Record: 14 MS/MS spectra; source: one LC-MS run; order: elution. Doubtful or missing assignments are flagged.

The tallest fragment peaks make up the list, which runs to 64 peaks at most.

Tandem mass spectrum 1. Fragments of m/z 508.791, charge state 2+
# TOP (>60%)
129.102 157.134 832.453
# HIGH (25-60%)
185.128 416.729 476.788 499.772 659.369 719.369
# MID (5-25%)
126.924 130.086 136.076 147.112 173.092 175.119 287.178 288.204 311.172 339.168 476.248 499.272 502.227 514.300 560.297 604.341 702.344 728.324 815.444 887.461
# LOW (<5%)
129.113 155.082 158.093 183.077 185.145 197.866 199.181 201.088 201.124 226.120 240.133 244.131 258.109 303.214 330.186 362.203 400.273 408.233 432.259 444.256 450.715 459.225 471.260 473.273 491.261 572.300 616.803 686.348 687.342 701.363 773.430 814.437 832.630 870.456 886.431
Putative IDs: {"AILDKNTNK": 0.99}
Source protein: RNA-binding motif, single-stranded-interacting protein 2 (RBMS2, A0A2B4SEN6)
Position in protein: 219-227
Marked peaks: y1-H2O 129.102; y1-NH3 130.086; y1 147.112; a2 157.134; b2 185.128; y2-NH3 244.131; y3 362.203; y7++ 416.729; y4-NH3 459.225; LDKN internal 471.260; y8++ 473.273; y4 476.248; y5 604.341; y6-H2O 701.363; y6-NH3 702.344; y6 719.369; y7-H2O 814.437; y7 832.453

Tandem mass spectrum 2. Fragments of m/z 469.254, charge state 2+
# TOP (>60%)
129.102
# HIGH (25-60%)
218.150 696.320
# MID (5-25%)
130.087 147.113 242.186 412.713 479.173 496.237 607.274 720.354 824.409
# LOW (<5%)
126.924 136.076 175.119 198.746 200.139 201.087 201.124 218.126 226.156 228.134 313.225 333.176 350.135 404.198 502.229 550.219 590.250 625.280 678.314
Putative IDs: {"LKAEYDAK": 0.99}
Source protein: threonine--tRNA ligase (Tars, A0A2B4S3J9)
Position in protein: 80-87
Marked peaks: y1-H2O 129.102; y1-NH3 130.087; imm Y 136.076; y1 147.113; y2-H2O 200.139; AE internal 201.087; y2-NH3 201.124; y2 218.150; b2 242.186; b3 313.225; y3 333.176; YDA internal 350.135; y7-NH3++ 404.198; y7++ 412.713; y4 496.237; y5-H2O 607.274; y5 625.280; y6-H2O 678.314; y6 696.320; b6 720.354; y7 824.409

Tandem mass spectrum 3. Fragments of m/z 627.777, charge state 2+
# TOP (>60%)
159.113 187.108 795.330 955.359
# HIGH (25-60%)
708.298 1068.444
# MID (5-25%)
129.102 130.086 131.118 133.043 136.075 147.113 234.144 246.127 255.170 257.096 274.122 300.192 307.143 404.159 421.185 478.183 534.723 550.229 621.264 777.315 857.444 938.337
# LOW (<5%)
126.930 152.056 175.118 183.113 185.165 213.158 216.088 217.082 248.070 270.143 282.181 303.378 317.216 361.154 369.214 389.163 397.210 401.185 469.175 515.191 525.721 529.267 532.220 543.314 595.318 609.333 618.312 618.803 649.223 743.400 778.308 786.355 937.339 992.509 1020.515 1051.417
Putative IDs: none found

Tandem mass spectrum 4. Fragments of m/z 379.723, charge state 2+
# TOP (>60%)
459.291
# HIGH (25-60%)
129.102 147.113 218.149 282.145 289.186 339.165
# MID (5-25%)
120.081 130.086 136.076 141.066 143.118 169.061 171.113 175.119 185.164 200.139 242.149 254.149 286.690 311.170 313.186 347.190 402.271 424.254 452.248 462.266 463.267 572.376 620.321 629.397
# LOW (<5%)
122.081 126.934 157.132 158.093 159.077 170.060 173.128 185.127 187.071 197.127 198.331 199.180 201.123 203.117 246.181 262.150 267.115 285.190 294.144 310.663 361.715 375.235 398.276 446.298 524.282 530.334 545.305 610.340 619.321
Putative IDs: {"EGLGLAAK": 0.99}
Source protein: CCR4-NOT transcription complex subunit 3 (Cnot3, A0A2B4SMQ4)
Position in protein: 106-113
Marked peaks: y1-H2O 129.102; y1-NH3 130.086; GL-CO internal 143.118; y1 147.113; LA-CO internal 157.132; a2 159.077; b2-H2O 169.061; GL internal 171.113; LA internal 185.127; b2 187.071; y2-H2O 200.139; y2-NH3 201.123; y2 218.149; GLA internal 242.149; b3-H2O 282.145; y6++ 286.690; y3 289.186; GLAA internal 313.186; b4-H2O 339.165; y4 402.271; b5-H2O 452.248; y5 459.291; y6 572.376; y7 629.397

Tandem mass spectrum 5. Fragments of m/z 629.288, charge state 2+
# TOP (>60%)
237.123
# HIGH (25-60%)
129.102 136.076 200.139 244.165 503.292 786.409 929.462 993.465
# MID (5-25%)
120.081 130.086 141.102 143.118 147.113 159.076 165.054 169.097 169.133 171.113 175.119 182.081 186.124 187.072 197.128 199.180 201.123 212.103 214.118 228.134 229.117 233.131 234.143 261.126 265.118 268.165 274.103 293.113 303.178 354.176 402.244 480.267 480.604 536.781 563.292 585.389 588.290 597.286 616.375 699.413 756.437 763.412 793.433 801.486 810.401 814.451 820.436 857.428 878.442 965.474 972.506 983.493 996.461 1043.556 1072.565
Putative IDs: {"TYDDM[Oxidation]LTVQR": 0.90}
Source protein: protein-tyrosine-phosphatase (Ptprs, A0A2B4RJN0)
Position in protein: 928-937
Marked peaks: imm Y 136.076; y1 175.119; a2 237.123; b2 265.118; y2 303.178; y3 402.244; y4 503.292; y5 616.375; y6-CH4SO 699.413; y6 763.412; y7 878.442; y8-CH4SO 929.462; y8 993.465

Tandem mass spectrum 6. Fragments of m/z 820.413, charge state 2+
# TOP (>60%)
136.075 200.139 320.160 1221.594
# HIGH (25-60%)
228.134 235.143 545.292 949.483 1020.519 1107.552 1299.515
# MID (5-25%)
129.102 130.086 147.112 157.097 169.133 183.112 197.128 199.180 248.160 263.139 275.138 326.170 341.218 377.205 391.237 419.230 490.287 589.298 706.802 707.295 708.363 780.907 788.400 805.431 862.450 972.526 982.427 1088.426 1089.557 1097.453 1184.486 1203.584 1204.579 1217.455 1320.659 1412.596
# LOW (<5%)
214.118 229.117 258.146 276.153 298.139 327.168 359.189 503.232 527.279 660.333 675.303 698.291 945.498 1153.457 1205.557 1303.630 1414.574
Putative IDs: unidentified

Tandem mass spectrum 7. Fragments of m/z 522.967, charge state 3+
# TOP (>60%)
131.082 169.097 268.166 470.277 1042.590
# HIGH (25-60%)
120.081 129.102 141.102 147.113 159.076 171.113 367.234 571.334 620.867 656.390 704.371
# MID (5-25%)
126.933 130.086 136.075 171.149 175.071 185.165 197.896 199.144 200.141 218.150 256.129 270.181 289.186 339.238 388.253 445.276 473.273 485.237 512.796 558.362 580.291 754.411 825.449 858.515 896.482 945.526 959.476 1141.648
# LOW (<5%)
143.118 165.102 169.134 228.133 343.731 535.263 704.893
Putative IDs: unassigned

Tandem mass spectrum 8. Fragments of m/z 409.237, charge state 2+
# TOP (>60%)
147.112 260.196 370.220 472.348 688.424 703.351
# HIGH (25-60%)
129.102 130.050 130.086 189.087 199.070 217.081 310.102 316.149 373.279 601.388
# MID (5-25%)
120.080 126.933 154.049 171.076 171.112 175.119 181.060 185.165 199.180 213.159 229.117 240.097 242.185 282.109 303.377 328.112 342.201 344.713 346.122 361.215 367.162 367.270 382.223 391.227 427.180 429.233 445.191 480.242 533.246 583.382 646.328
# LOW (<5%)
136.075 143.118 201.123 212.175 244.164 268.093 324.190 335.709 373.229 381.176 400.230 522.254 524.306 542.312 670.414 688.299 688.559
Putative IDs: {"ESEVLIK": 0.30, "ESEVIIK": 0.30, "ESEVLLK": 0.30}
The sequence fits with Ile and with Leu.
Marked peaks (top candidate): y1-H2O 129.102; y1-NH3 130.086; y1 147.112; VL-CO internal 185.165; a2 189.087; b2-H2O 199.070; EV-CO internal 201.123; VL internal 213.159; b2 217.081; EV internal 229.117; y2-H2O 242.185; y2 260.196; SEV internal 316.149; EVL-H2O internal 324.190; b3-H2O 328.112; y6-H2O++ 335.709; EVL internal 342.201; y6++ 344.713; b3 346.122; y3 373.279; prec-H2O++ 400.230; b4-H2O 427.180; SEVL internal 429.233; b4 445.191; y4 472.348; y5-H2O 583.382; y5 601.388; y6-H2O 670.414; y6 688.424

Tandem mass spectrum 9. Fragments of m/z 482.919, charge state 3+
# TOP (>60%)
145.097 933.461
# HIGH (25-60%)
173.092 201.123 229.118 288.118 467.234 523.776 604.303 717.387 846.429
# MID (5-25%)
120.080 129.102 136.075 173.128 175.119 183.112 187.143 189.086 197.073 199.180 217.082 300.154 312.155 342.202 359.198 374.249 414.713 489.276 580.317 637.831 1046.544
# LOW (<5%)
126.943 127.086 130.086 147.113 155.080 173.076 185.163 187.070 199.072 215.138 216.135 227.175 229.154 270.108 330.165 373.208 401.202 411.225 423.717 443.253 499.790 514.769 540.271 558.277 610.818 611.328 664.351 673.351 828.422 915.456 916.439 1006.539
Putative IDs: unknown

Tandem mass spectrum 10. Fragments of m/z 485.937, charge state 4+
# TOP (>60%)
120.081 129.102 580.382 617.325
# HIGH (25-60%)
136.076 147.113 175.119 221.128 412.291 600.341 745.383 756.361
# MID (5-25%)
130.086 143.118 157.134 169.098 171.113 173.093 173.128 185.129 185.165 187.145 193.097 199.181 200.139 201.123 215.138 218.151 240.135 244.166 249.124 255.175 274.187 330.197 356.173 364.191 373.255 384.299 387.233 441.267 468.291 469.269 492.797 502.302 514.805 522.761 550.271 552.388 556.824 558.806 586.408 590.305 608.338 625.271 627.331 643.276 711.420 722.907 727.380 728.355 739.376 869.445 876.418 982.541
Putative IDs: unidentified

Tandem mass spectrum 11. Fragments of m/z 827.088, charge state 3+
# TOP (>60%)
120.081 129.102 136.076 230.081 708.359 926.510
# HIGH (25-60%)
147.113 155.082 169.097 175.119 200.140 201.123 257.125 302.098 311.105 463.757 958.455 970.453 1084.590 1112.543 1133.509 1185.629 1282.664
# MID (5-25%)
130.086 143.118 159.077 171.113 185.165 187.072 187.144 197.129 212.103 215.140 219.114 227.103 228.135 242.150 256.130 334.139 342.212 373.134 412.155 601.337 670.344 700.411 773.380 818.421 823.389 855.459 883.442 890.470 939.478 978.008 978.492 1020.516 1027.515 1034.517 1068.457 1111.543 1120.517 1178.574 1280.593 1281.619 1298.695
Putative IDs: {"YM[Oxidation]TLEEGDLILTGTPEGGSPVKR": 0.90}
Source protein: oxaloacetate tautomerase (FAHD1, A0A2B4SL91)
Position in protein: 180-202
Marked peaks: imm Y 136.076; y1 175.119; GTP internal 256.130; EGD internal 302.098; b2 311.105; b3 412.155; y9++ 463.757; y7 700.411; y9 926.510; y19++ 978.008; b9 1068.457; y11 1084.590; y12 1185.629; y13 1298.695

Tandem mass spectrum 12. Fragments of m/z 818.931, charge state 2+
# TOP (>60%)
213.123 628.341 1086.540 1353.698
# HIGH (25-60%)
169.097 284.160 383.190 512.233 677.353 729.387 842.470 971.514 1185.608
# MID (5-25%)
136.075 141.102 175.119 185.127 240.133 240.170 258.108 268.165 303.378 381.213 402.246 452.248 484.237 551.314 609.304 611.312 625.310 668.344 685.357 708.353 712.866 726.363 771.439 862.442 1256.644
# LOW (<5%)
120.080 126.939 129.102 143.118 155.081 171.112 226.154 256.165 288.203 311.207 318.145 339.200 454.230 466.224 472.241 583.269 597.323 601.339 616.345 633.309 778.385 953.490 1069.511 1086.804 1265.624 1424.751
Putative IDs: unidentified

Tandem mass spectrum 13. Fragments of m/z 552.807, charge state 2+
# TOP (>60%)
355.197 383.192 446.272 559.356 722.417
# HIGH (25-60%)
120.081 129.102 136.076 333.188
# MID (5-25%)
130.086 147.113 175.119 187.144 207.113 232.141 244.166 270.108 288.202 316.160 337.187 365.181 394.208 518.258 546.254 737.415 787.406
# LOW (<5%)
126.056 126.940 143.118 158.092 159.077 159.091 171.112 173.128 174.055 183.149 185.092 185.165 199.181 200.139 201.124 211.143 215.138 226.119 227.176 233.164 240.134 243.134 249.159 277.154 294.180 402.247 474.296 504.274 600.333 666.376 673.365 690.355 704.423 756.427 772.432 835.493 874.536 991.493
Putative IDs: {"[Gln->pyro-Glu]-QGTLYLLTGR": 0.95}
Marked peaks: imm Y 136.076; y1-NH3 158.092; GT internal 159.077; y1 175.119; TL-CO internal 187.144; LL-CO internal 199.181; TL internal 215.138; LL internal 227.176; y2 232.141; LY-CO internal 249.159; b3 270.108; LY internal 277.154; y3-NH3 316.160; y3 333.188; a4 355.197; b4-H2O 365.181; b4 383.192; y4 446.272; a5 518.258; b5 546.254; y5 559.356; y6 722.417; y7 835.493

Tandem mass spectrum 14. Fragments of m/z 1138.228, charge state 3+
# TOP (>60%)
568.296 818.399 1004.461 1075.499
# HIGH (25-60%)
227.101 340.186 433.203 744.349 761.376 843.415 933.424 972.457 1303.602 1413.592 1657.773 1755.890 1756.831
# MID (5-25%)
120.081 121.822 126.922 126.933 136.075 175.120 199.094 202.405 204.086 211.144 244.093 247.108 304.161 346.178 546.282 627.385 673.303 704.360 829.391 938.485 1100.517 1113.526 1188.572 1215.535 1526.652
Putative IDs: unidentified

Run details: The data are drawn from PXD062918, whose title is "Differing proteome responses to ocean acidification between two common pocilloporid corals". Biological source: Stylophora pistillata. Proteins were digested with trypsin. Peptide fragmentation: HCD.